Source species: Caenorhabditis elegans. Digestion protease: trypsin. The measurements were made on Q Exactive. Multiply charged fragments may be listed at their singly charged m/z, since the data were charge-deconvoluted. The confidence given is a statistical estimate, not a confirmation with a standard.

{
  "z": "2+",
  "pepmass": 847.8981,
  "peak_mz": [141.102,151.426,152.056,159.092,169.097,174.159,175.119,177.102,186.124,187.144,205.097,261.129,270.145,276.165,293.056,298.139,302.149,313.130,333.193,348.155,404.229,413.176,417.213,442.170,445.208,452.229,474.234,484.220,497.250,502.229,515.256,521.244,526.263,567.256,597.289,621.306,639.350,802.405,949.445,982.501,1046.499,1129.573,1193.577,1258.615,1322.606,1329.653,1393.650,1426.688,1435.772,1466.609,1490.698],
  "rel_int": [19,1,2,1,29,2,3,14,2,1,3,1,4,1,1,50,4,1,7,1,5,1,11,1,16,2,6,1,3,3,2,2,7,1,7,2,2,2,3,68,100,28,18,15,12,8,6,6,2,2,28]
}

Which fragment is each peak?
internal PA-CO at 141.102, internal PA at 169.097, y1 at 175.119, a2 at 177.102, b2 at 205.097, y2 at 276.165, internal PAE at 298.139, b3 at 302.149, internal AEF at 348.155, internal FPAE at 445.208, a5 at 474.234, b5-H2O at 484.220, b5 at 502.229, internal PM(ox)YL at 521.244, y4 at 526.263, y9 2+ at 597.289, y5 at 639.350, y6 at 802.405, y7 at 949.445, y8-CH4SO at 982.501, y8 at 1046.499, y9-CH4SO at 1129.573, y9 at 1193.577, y10-CH4SO at 1258.615, y10 at 1322.606, y11-CH4SO at 1329.653, y11 at 1393.650, y12 at 1490.698

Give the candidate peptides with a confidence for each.
GFPAEFPM(ox)YLSYTR - confident